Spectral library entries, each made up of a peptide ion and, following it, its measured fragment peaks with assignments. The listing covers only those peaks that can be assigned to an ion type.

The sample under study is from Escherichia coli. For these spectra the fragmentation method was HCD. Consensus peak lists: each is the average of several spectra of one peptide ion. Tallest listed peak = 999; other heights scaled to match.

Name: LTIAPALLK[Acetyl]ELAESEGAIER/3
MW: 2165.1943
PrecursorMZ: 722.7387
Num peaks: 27
175.119 845 y1
187.144 361 a2
197.128 299 b2-H2O
215.139 701 b2
240.099 133 int. EGA-H2O
240.135 163 int. APA
258.109 240 int. EGA
286.177 165 int. TIA
304.162 200 y2
310.212 528 b3-H2O
328.224 156 b3
395.267 151 int. PALL
399.261 255 b4
417.246 152 y3
528.280 187 y5-NH3
545.305 792 y5
549.341 138 b6-H2O
565.373 172 int. PALLK[Acetyl]
662.427 194 b7-H2O
674.345 321 y6
694.411 357 b13-H2O²⁺
761.378 994 y7
872.418 203 y8-H2O
890.421 906 y8
961.454 999 y9
1203.583 469 y11
1373.692 159 y12
Estimated probability: 0.99

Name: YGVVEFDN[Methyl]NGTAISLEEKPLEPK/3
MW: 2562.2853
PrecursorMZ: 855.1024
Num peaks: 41
183.150 199 int. PL-CO
199.144 82 int. VV
211.145 288 int. PL
215.139 119 int. LE-CO
221.093 999 b2
226.155 188 y2-H2O
229.120 295 int. VE
243.110 75 int. N[Methyl]N
243.134 152 int. LE
244.165 964 y2
256.165 83 int. GVV
320.162 938 b3
356.221 293 y6²⁺
391.235 201 a4
419.227 100 b4
505.202 82 int. FDN[Methyl]N
548.270 68 b5
583.348 681 y5
585.320 98 y10²⁺
711.445 190 y6
712.437 71 y6 isotope
756.424 228 y14²⁺
840.497 194 y7
877.476 210 y16²⁺
926.483 274 y17-NH3²⁺
934.989 170 y17²⁺
969.532 280 y8
1000.003 140 y18-NH3²⁺
1008.518 380 y18²⁺
1064.031 103 y19-H2O²⁺
1073.039 258 y19²⁺
1082.616 250 y9
1083.602 110 y9 isotope
1122.580 253 y20²⁺
1169.645 869 y10
1281.581 70 b12
1282.739 311 y11
1353.768 320 y12
1354.754 135 y12 isotope
1454.832 74 y13
1511.829 349 y14
Estimated probability: 0.99

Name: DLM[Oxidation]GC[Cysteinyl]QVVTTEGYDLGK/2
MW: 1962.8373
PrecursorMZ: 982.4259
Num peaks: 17
136.077 125 imm(Y)
147.113 107 y1
186.125 188 y2-H2O
201.124 719 a2
204.135 250 y2
229.119 670 b2
317.221 295 y3
415.220 74 y4-NH3
432.249 287 y4
595.308 93 y5
652.334 469 y6
781.374 267 y7
882.429 327 y8
1082.542 999 y10
1181.611 455 y11
1292.639 157 y12-NH3
1309.661 202 y12
Estimated probability: 0.99